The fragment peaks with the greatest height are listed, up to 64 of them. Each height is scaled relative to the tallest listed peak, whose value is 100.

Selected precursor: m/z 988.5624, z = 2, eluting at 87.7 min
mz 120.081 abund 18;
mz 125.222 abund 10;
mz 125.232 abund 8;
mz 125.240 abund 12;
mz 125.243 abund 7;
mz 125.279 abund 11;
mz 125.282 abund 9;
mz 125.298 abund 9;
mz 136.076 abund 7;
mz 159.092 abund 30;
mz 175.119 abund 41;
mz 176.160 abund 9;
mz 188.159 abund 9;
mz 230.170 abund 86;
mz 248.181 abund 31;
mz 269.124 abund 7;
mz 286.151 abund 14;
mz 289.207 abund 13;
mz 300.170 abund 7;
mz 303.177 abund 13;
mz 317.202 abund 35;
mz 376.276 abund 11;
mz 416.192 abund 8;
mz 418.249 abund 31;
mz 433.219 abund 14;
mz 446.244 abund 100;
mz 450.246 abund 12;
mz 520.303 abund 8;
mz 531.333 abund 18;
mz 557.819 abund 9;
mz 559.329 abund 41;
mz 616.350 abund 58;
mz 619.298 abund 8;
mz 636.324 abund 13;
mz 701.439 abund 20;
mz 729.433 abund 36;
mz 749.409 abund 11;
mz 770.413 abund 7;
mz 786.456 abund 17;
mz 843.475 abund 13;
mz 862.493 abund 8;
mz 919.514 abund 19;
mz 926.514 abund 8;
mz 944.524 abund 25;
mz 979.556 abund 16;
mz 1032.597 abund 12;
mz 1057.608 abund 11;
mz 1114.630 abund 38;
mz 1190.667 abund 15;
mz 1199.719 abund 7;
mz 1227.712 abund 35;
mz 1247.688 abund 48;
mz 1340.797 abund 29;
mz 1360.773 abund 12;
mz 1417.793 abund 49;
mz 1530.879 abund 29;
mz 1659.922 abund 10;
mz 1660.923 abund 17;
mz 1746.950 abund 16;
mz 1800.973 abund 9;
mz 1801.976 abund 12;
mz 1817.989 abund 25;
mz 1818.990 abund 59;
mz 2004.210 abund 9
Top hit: [+229.1629]-SELGLGGTLGLLWFQR
Match confidence: 0.99
Modified residues: a TMT 6/10/11-plex tag on the N-terminus
Formula: C89[13C]4H147N22[15N]O24
Share of listed intensity explained: 77%
Cleavages seen: 15 of 15
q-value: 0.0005
From protein: ATP-citrate synthase (ACLY, A0A8C4YU37)
Position in protein: 875-890
Order taken from the database: none
Fragment ions: immonium F = 120.081, immonium W = 159.092, y1 = 175.119, whole tag = 230.170, y2-NH3 = 286.151, a1 = 289.207, int. LW = 300.170, y2 = 303.177, b1 = 317.202, a2 = 418.249, y3-NH3 = 433.219, b2 = 446.244, y3 = 450.246, a3 = 531.333, b3 = 559.329, b4 = 616.350, y4-NH3 = 619.298, y4 = 636.324, a5 = 701.439, b5 = 729.433, y5 = 749.409, b6 = 786.456, b7 = 843.475, y6 = 862.493, y7 = 919.514, b8-H2O = 926.514, b8 = 944.524, precursor-H2O²⁺ = 979.556, y8 = 1032.597, b9 = 1057.608, b10 = 1114.630, y10 = 1190.667, a11 = 1199.719, b11 = 1227.712, y11 = 1247.688, b12 = 1340.797, y12 = 1360.773, y13 = 1417.793, y14 = 1530.879, y15 = 1659.922, y15 iso1 = 1660.923

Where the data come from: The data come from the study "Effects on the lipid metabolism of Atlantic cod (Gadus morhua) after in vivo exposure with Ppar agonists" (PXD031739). The biological source of the sample is Gadus morhua. Sample details: material: liver. The sample was digested using trypsin. MS2 spectra: HCD, acquired on Q Exactive.